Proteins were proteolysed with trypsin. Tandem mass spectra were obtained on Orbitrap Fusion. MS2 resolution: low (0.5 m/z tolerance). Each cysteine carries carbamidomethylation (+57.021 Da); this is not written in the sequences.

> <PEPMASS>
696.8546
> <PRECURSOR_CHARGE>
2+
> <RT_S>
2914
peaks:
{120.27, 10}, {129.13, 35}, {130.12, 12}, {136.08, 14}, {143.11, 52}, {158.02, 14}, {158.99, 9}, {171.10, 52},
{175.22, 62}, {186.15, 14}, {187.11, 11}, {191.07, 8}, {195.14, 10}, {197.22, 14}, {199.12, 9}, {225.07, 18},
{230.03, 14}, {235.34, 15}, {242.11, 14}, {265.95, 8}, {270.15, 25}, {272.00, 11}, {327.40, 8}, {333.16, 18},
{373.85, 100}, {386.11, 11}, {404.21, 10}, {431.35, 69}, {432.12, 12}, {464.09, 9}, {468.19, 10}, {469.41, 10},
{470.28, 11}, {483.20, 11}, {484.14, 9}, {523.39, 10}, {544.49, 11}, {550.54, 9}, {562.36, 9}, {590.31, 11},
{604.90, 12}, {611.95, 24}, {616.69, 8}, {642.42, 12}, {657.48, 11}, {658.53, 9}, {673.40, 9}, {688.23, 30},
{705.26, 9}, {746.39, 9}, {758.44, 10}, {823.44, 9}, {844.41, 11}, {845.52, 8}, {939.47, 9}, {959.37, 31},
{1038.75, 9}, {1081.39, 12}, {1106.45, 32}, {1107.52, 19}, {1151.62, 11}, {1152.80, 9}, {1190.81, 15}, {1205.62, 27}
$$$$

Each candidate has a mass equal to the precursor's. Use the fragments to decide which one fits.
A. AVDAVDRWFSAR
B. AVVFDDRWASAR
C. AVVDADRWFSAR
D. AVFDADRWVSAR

B, sequence AVVFDDRWASAR. Match counts for b and y ions: 6 for A, 11 for B, 7 for C and 5 for D.

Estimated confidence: very strong, 99%
Fragment assignments: 373.85 -> y6++ | 431.35 -> y7++ | 175.22 -> y1 | 143.11 -> a2 | 171.10 -> b2 | 1106.45 -> y9-NH3 | 959.37 -> y8-NH3 | 688.23 -> precursor-H2O++ | 1205.62 -> y10-NH3 | 270.15 -> b3 | 611.95 -> y10++ | 1107.52 -> y9-NH3 isotope | 333.16 -> y3 | 242.11 -> a3 | 158.02 -> y1-NH3 | 844.41 -> y7-NH3 | 386.11 -> y4-H2O | 590.31 -> y5 | 404.21 -> y4 | 120.27 -> imm F | 746.39 -> y6 | 562.36 -> y9++